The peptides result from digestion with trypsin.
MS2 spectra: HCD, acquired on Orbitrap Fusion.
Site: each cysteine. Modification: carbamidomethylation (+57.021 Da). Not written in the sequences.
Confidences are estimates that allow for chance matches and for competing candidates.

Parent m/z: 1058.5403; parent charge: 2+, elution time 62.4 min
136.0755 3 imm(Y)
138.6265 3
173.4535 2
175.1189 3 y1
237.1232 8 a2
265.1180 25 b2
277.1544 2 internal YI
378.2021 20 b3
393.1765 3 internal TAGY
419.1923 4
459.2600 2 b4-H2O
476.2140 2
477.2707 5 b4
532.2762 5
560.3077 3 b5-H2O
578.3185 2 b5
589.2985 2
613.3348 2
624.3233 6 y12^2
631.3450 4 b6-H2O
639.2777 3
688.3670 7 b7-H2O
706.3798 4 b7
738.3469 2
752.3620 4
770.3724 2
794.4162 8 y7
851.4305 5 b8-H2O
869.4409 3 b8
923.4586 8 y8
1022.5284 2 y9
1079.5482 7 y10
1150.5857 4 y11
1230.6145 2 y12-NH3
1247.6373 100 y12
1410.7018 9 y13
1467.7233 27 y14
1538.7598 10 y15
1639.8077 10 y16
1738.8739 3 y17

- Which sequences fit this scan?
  {"TYIVTAGYPAGVEGSTNFIR": 0.99}

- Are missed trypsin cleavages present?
  No.

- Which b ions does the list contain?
  b2, b3, b4, b5, b7 and b8.

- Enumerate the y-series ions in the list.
  y1, y7, y8, y9, y10, y11, y12, y13, y14, y15, y16 and y17.